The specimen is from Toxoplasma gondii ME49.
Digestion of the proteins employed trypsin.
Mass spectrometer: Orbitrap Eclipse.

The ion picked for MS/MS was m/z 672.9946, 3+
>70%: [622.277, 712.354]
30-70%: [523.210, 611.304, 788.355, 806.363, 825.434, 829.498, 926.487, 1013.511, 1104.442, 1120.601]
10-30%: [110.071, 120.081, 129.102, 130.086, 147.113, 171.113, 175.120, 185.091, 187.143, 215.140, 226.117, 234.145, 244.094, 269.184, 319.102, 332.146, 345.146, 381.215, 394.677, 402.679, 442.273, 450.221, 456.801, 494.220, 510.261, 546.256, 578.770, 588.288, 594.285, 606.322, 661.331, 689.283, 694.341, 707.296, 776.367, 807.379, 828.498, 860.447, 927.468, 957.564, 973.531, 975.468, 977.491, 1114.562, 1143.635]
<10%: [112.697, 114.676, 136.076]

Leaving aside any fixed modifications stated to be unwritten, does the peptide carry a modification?
Yes, the peptide carries carbamidomethylation on C3.

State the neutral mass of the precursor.
In daltons, 2015.962, from (m/z − 1.00728) × 3.

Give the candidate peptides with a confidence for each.
1. VPC[Carbamidomethyl]HGAPSPTSTLTTEFSK - 99%

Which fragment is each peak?
110.071 H immonium; 120.081 F immonium; 129.102 y1-H2O; 130.086 y1-NH3; 147.113 y1; 185.091 internal-PS; 187.143 internal-TL-CO; 215.140 internal-TL; 234.145 y2; 332.146 internal-TTE; 381.215 y3; 394.677 b8-H2O^2+; 494.220 b4; 510.261 y4; 523.210 internal-PC[Carbamidomethyl]HGA; 546.256 b11^2+; 594.285 y5-NH3; 606.322 y11^2+; 611.304 y5; 622.277 b6; 694.341 y6-H2O; 712.354 y6; 788.355 b8-H2O; 806.363 b8; 825.434 y7; 926.487 y8; 1013.511 y9; 1114.562 y10

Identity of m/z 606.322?
It is y11^2+ at m/z 606.322: the last 11 residues (PTSTLTTEFSK), charge 2+.

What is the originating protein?
Microneme protein, putative (TGME49_208730, S8GKM2), residues 827 to 845.

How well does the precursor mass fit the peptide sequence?
With a calculated m/z of 672.9947, the error comes to -0.1 ppm.

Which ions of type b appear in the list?
b4, b6, b8 and b11.